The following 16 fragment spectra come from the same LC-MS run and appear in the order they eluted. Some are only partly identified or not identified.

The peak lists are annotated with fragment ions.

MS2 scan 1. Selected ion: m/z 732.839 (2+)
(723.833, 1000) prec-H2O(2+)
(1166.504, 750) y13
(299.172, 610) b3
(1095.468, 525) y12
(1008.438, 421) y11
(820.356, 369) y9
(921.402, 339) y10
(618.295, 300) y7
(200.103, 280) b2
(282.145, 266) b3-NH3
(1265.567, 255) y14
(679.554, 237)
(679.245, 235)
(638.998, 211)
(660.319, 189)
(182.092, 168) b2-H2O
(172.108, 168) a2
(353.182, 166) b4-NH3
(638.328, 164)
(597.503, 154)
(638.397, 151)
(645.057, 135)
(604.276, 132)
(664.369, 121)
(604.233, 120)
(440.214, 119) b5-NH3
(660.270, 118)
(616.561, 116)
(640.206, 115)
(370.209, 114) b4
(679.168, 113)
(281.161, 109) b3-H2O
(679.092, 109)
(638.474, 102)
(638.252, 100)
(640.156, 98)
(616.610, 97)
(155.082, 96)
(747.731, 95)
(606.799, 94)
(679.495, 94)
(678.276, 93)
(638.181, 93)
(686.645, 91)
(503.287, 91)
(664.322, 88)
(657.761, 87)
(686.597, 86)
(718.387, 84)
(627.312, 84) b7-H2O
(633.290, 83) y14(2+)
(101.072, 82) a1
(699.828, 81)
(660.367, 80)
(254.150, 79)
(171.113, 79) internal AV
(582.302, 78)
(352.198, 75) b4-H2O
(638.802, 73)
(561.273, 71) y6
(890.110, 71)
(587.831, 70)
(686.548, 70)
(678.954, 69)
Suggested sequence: QAVASSTSN[Deamidated]GSGGGQR - probable

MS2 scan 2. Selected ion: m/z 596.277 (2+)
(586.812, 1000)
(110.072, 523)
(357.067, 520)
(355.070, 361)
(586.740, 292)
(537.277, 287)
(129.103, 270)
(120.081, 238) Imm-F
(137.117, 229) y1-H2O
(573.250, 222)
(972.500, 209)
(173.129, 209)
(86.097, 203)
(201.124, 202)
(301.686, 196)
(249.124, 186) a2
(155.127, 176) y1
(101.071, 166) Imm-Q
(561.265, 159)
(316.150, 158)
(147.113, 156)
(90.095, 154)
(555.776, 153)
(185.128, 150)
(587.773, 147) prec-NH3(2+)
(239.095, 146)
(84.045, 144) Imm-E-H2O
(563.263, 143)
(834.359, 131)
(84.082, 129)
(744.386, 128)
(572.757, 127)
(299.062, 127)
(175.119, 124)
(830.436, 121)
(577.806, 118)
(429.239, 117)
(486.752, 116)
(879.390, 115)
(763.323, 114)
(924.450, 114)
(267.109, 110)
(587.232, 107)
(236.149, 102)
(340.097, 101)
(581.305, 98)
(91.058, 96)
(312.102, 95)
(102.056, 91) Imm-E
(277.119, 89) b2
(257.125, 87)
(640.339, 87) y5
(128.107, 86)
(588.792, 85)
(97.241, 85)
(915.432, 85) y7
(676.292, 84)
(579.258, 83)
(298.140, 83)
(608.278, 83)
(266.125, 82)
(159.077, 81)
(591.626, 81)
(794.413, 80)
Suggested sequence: FEQM[Oxidation]EQEVK[Label:13C(6)15N(2)] - outside chance

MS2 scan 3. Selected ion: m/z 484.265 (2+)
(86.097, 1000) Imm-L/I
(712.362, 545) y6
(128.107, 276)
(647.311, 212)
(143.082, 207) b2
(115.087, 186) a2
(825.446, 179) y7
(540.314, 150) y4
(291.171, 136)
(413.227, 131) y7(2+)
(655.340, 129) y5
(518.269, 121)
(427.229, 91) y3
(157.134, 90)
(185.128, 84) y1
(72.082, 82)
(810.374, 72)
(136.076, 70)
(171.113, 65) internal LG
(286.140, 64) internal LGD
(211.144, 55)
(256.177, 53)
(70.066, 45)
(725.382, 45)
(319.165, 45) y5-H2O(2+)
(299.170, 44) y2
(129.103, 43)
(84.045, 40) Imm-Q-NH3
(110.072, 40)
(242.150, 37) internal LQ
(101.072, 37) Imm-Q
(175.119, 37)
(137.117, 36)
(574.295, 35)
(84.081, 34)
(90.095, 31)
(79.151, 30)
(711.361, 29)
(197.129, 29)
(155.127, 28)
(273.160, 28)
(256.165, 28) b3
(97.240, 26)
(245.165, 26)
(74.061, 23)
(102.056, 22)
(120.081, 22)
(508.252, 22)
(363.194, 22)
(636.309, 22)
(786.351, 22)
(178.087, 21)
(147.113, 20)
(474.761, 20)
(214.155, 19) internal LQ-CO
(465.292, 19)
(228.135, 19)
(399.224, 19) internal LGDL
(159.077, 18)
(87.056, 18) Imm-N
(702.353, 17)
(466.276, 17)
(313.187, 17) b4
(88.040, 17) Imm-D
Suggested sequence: AALGDLQNR[Label:13C(6)15N(4)] - secure

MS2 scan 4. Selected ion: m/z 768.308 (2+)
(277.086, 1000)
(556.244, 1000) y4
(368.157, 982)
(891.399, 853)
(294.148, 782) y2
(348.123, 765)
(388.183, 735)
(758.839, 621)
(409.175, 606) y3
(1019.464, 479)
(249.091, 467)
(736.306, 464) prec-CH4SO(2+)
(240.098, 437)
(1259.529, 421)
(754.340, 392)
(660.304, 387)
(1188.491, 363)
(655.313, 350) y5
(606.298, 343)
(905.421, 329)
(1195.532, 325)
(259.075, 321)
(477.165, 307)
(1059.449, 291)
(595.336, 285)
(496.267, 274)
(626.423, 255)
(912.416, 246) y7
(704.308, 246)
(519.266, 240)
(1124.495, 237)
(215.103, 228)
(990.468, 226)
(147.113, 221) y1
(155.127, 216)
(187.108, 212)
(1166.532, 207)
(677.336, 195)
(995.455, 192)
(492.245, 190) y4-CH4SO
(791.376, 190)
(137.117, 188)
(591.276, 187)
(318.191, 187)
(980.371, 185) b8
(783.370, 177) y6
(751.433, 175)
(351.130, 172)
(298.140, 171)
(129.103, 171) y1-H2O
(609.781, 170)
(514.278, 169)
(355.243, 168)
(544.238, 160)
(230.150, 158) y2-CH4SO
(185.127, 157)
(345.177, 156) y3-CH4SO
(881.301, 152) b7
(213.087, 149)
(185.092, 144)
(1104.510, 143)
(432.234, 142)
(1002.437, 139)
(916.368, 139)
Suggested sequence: MEAEM[Dioxidation]EQVFDM[Oxidation]K - favoured; else M[Dioxidation]EAEMEQVFDM[Oxidation]K - outside chance
Protein match: Protein peanut (pnut, P40797) | Location: 444-455 | Species: Drosophila melanogaster

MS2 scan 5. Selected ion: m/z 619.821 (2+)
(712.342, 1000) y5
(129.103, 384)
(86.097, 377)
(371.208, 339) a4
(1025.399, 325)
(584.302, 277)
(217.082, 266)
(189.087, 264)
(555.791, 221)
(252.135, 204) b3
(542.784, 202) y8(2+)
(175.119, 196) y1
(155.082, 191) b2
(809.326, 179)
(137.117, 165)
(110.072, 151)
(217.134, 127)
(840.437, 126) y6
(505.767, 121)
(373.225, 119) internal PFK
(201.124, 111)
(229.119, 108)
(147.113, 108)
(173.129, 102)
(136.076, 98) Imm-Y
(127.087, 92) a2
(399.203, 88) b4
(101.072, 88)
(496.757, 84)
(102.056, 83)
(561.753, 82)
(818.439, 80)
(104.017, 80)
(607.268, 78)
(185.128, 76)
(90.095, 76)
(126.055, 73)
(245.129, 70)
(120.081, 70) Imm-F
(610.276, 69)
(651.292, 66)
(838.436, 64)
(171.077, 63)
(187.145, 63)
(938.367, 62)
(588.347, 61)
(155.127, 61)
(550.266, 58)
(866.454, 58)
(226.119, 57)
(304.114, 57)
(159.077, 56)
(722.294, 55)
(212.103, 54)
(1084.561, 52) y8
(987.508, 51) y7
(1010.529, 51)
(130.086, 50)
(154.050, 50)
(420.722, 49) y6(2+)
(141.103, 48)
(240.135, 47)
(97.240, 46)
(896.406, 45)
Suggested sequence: [Delta:H(2)C(2)]-AGPFKPNYYR - uncertain

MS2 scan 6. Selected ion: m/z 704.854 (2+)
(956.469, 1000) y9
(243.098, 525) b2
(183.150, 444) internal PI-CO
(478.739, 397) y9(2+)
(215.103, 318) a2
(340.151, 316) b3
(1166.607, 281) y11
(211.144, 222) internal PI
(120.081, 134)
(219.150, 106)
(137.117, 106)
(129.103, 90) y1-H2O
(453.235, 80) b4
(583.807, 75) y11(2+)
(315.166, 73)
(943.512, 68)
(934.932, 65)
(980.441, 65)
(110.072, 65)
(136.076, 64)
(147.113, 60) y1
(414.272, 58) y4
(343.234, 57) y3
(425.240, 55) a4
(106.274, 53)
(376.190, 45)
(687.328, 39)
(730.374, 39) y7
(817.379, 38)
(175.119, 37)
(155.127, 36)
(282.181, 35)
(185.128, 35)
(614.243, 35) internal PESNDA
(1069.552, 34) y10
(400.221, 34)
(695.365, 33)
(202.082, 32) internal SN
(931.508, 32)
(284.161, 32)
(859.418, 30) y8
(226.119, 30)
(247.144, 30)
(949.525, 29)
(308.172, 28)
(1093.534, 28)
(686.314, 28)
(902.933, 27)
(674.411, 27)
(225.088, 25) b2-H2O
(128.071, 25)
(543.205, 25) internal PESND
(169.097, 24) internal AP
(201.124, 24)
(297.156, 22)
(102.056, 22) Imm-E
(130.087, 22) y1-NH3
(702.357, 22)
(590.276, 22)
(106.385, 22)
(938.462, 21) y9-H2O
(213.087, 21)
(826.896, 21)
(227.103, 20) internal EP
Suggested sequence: [Delta:H(2)C(2)]-SEPIPESNDAPVK - probable

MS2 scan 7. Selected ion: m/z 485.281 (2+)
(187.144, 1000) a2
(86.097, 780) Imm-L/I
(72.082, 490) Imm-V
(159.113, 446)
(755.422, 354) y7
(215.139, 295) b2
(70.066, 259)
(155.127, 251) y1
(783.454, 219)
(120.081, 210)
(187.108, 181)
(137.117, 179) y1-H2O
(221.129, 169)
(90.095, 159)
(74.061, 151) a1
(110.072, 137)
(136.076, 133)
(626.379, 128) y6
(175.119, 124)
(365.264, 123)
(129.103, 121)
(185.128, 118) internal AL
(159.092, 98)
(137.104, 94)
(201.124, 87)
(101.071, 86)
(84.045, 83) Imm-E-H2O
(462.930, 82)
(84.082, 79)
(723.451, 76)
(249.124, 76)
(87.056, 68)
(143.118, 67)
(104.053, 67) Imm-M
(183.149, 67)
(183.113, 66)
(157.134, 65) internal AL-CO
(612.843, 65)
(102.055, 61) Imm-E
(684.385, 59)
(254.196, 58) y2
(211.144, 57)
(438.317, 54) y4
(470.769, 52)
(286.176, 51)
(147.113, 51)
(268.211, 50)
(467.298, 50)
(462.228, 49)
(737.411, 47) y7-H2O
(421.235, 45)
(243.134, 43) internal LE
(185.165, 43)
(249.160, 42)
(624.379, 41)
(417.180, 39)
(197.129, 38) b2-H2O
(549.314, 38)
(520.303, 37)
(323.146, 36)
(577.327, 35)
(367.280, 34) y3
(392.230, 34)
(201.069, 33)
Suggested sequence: TLEGMALVK[Label:13C(6)15N(2)] - secure
Protein match: beta-N-acetylhexosaminidase (Hexo1, Q0E8H9) | Location: 236-244 | Species: Drosophila melanogaster

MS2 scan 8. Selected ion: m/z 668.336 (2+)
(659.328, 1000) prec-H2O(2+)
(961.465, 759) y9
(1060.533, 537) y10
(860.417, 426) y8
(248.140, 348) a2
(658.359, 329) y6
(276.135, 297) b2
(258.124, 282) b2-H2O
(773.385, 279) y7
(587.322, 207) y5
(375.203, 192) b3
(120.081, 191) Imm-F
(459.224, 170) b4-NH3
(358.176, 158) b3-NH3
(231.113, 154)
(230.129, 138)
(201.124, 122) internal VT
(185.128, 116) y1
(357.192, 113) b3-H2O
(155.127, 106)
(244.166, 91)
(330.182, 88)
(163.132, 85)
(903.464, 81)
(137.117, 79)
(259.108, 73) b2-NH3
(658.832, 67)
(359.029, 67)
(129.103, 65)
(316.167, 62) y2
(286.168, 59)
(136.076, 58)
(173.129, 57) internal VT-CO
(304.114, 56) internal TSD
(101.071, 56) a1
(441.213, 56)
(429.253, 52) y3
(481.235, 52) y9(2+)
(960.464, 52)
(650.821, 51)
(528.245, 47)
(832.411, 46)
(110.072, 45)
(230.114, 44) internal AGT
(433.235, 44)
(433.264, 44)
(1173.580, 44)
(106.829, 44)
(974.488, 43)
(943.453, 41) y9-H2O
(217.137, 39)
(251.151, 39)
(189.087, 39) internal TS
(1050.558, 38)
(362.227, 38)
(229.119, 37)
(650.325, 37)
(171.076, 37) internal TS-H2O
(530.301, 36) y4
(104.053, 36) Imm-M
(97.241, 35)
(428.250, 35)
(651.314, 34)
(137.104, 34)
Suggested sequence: QFVTSDAGTIMR[Label:13C(6)15N(4)] - secure
Protein match: T-complex protein 1 subunit theta (CCT8, Q7K3J0) | Location: 63-74 | Species: Drosophila melanogaster

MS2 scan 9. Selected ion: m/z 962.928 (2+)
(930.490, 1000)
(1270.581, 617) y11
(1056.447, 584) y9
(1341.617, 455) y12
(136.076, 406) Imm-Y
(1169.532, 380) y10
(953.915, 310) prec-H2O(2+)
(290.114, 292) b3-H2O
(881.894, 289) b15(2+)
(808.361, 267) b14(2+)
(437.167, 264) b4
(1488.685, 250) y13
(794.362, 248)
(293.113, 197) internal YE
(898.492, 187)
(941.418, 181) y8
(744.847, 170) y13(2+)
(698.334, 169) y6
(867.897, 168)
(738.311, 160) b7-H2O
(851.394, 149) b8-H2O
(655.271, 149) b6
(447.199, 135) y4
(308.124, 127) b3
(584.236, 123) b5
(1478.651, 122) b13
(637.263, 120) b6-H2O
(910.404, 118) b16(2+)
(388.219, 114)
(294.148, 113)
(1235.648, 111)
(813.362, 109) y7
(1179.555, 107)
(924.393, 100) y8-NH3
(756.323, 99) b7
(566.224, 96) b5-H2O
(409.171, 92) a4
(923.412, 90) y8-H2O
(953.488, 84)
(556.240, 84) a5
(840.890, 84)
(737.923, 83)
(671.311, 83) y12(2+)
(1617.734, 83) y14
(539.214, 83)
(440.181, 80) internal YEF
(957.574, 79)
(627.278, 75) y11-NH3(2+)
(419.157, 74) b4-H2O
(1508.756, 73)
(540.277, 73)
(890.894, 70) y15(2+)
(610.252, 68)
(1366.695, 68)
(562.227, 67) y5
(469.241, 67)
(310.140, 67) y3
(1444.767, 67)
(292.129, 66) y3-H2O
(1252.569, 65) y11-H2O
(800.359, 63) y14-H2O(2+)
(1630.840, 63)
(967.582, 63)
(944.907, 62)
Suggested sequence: GSYEFATIDQDK[Label:13C(6)15N(2)]DHFGS - secure
Protein match: ATP-binding cassette sub-family D member 3 (Abcd3, Q9VWC8) | Location: 649-665 | Species: Drosophila melanogaster

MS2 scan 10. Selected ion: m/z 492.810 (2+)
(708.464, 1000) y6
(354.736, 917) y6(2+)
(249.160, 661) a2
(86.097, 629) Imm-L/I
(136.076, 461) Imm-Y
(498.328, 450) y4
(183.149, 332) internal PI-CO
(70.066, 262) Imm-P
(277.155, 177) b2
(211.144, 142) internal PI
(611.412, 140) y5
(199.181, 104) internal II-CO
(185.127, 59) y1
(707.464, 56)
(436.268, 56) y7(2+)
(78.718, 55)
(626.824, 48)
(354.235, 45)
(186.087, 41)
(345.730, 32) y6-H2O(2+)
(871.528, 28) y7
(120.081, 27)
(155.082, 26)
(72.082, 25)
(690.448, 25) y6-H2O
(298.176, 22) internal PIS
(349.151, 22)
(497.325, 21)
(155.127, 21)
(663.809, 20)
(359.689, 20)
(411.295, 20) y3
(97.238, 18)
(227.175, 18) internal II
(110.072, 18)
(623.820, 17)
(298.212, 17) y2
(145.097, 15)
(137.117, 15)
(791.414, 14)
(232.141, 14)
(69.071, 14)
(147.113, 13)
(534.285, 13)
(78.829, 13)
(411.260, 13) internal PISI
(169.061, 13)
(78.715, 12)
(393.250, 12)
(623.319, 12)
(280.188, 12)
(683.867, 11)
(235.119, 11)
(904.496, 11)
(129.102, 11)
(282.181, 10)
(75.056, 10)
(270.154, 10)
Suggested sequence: IYPISIIR[Label:13C(6)15N(4)] - secure
Protein match: long-chain-fatty-acid--CoA ligase (Fatp1, E1JHE4) | Location: 517-524 | Species: Drosophila melanogaster

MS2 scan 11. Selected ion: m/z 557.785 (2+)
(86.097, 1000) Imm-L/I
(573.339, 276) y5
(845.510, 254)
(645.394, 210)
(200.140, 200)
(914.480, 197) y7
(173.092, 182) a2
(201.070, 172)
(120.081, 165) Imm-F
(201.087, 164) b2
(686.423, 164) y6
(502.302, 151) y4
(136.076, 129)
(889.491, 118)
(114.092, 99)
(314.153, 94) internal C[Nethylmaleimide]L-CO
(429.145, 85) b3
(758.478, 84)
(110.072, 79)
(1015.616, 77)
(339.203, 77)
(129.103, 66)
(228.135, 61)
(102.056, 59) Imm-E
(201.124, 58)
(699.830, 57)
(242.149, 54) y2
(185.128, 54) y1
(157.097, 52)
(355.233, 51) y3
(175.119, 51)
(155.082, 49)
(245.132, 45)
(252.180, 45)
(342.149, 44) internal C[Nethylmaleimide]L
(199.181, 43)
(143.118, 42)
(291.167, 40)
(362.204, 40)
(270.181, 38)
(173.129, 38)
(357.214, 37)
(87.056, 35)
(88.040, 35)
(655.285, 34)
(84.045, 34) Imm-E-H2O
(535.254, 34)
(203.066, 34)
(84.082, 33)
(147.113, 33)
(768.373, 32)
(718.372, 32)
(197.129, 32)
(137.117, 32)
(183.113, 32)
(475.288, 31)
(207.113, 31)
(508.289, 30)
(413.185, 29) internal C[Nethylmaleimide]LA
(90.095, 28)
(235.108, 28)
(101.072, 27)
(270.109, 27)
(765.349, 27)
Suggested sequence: AEC[Nethylmaleimide]LAFLGR[Label:13C(6)15N(4)] - secure
Protein match: RE69804p (Tpr2, Q8IGL2) | Location: 204-212 | Species: Drosophila melanogaster

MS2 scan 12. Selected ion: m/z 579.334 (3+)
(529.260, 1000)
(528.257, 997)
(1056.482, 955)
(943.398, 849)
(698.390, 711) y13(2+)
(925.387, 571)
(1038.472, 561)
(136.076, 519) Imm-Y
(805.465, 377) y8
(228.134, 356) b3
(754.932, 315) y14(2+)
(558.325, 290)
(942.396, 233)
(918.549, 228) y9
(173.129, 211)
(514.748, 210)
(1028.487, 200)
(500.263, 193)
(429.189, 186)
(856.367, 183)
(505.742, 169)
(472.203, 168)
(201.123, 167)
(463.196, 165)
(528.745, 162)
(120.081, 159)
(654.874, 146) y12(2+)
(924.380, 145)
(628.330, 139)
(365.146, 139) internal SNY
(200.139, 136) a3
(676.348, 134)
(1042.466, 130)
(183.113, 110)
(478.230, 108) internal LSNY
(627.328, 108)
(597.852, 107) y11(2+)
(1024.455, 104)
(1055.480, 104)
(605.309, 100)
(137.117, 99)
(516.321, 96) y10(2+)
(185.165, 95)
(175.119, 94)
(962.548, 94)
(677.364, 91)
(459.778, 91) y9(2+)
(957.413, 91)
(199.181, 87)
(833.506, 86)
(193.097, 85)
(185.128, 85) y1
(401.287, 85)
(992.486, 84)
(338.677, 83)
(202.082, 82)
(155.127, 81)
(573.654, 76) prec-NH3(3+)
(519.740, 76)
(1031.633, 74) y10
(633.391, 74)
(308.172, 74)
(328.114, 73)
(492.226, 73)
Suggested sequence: GGLLSNYLLGGEGLAK[Label:13C(6)15N(2)]R[Label:13C(6)15N(4)] - secure
Protein match: GTPase-GDP dissociation stimulator vimar (vimar, A1Z6S7) | Location: 159-175 | Species: Drosophila melanogaster

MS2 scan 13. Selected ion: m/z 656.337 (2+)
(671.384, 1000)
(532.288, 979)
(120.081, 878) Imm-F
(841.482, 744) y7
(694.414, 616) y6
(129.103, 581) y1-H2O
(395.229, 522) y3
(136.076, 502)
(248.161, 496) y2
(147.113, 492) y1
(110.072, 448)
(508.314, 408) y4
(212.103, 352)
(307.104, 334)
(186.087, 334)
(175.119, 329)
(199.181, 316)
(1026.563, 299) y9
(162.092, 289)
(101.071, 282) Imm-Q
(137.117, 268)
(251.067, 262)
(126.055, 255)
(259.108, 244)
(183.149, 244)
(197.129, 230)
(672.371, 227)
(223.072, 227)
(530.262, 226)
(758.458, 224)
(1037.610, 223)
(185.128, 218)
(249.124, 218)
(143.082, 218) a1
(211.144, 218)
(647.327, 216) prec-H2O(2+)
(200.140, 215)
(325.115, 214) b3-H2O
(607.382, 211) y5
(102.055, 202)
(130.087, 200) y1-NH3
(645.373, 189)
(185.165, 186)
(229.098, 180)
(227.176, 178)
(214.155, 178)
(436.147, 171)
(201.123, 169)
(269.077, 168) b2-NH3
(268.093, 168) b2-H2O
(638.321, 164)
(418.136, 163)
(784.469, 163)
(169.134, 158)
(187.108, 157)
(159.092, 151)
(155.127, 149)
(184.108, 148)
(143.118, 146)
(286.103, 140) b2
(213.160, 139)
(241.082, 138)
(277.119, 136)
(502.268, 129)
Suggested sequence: [Acetyl]-QDGQFSVLFTK - uncertain

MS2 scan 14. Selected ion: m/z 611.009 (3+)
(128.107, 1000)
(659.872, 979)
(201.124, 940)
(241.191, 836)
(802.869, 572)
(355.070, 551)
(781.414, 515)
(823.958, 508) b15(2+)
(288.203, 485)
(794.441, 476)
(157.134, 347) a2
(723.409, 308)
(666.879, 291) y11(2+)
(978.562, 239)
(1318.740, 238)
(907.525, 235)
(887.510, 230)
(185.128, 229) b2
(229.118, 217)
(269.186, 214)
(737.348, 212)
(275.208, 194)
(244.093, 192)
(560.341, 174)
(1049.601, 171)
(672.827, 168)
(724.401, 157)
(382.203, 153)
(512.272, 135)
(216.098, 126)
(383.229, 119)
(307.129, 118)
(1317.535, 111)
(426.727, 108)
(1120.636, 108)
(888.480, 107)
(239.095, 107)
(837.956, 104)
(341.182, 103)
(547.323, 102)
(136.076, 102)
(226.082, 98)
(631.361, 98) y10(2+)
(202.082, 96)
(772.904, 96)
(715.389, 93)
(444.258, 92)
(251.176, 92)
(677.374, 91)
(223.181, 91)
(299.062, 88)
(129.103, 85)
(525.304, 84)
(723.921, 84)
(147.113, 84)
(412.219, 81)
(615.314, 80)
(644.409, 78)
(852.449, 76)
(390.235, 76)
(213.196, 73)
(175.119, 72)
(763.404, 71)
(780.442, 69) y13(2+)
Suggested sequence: ALSNLADVEEK[Label:13C(6)15N(2)]IELLR[Label:13C(6)15N(4)] - uncertain

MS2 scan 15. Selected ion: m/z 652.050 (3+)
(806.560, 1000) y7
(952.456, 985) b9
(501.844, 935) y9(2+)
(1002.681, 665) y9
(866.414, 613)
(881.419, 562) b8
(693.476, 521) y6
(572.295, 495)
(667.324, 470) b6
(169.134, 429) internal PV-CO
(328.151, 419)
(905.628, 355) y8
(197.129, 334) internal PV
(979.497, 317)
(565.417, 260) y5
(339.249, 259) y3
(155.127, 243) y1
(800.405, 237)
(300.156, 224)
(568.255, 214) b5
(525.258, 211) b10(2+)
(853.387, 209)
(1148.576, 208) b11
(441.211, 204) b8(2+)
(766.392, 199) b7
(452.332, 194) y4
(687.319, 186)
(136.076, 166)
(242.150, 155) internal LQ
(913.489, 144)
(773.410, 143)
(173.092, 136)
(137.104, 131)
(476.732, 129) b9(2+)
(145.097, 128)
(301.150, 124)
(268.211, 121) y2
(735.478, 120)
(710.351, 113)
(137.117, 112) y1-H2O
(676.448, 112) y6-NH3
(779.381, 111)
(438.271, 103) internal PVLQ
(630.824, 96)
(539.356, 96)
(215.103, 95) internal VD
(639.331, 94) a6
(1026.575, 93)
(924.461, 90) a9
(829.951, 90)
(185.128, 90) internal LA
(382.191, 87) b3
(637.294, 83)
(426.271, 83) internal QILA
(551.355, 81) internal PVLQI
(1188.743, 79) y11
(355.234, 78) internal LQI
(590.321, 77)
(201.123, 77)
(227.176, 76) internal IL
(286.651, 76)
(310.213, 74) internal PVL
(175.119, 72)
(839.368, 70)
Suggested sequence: IMHGEVVDAPVLQILAIK[Label:13C(6)15N(2)] - secure
Protein match: Replication protein A 70 kDa DNA-binding subunit (RPA1, Q24492) | Location: 14-31 | Species: Drosophila melanogaster

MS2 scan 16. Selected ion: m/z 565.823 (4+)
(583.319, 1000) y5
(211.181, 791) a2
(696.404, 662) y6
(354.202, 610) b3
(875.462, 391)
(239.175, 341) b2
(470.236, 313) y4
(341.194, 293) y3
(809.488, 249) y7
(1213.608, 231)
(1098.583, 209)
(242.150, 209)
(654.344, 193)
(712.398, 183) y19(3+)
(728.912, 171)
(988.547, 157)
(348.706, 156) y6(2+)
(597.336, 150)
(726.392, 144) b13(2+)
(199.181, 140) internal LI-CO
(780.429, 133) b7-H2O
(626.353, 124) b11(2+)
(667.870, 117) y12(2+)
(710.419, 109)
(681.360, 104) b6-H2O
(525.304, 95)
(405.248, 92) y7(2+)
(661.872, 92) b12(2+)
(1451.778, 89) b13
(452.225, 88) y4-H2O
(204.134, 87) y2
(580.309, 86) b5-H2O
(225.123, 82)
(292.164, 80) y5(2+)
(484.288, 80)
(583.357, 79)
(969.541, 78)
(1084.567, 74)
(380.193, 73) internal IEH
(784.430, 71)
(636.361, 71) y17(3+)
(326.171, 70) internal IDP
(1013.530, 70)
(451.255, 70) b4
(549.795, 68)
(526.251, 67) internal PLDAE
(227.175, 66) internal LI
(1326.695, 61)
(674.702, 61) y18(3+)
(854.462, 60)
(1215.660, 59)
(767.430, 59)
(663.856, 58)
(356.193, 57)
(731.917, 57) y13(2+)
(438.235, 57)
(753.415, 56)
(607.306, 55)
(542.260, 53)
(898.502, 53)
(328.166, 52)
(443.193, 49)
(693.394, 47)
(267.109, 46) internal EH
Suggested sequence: [Delta:H(2)C(2)]-VIDPFTVKPLDAELIIEHGK - favoured

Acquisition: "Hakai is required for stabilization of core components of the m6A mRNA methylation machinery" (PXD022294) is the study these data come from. The specimen is from Drosophila melanogaster. The sample: strain: S2R+; material: cells; silac mix: Hakai knockdown (heavy) vs lacZ control knockdown (light), forward. The digestion used trypsin. The instrument was Q Exactive Plus, and the fragmentation method was HCD.